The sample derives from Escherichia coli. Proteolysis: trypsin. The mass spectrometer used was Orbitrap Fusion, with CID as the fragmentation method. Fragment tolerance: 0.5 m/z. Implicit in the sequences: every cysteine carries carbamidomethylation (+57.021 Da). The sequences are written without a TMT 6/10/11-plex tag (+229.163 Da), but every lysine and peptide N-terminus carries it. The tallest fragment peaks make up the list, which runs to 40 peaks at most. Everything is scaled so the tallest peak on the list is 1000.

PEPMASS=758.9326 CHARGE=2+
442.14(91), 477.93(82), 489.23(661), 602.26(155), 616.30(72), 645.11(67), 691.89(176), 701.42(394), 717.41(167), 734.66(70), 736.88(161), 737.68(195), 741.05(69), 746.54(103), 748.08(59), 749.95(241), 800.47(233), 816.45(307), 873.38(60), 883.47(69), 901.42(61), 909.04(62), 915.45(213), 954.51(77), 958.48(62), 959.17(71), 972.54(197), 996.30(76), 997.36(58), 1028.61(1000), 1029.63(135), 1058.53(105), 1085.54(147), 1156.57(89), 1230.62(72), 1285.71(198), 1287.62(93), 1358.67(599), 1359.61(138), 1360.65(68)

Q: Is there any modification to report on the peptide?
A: None.

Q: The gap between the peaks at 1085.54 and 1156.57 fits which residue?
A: The step is 71.03; alanine (A) has residue mass 71.04 and matches it.

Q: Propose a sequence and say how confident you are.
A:
#1 GSDLVVTAIAEGR [almost certain]

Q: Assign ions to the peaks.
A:
- 616.30: y6
- 717.41: y7
- 816.45: y8
- 915.45: y9
- 1028.61: y10
- 1230.62: y12
- 489.23: b3
- 602.26: b4
- 701.42: b5
- 800.47: b6
- 901.42: b7
- 972.54: b8
- 1085.54: b9
- 1156.57: b10
- 1285.71: b11
- 883.47: b7-H2O
- 954.51: b8-H2O
- 749.95: p-H2O++
- 1029.63: y10 iso1

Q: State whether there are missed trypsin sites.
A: None.

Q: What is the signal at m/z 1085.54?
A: The ion at m/z 1085.54 is b9, corresponding to the first 9 residues (GSDLVVTAI), charge 1+.